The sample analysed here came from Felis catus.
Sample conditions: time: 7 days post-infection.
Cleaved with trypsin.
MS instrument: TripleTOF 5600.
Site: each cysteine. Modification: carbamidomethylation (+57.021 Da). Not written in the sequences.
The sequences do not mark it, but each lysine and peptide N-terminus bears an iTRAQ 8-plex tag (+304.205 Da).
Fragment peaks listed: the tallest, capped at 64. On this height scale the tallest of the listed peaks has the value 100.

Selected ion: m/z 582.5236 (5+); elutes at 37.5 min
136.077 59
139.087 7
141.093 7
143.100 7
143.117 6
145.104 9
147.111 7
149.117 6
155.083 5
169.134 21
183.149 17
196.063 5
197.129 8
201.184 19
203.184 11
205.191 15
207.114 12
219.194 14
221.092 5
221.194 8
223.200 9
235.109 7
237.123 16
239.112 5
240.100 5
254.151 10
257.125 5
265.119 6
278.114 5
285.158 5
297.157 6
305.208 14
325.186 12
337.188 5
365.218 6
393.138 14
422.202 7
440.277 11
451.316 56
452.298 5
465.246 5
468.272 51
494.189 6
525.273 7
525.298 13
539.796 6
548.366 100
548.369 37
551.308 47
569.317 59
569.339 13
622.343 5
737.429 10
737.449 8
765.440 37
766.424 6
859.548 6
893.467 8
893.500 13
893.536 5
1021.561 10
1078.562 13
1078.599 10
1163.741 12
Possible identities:
#1 YTPVQQGPVGINVTYGGDPIPK: 0.90
Mods: only the fixed ones; Backbone bonds with an ion: 7 of 21; Source protein: Calponin-homology (CH) domain-containing protein (FLNA, A0ABI7VSR4); Residues: 937-958; Organism: Felis catus; Neutral mass: 2907.582 Da; Order not shown by the fragments: P3-V4, G7-I20
Annotated peaks: {"immonium Y": 136.077, "int(GP)": 155.083, "int(PV-CO)": 169.134, "int(PV)": 197.129, "int(YG)": 221.092, "int(TY-CO)": 237.123, "int(GPV)": 254.151, "int(QQ)": 257.125, "int(TY)": 265.119, "int(YGG)": 278.114, "int(PVQ)": 325.186, "int(YGGD)": 393.138, "a1": 440.277, "y1": 451.316, "b1": 468.272, "y2": 548.369, "b2-H2O": 551.308, "b2": 569.317, "a4": 737.449, "b4": 765.440, "b5": 893.500, "b6": 1021.561}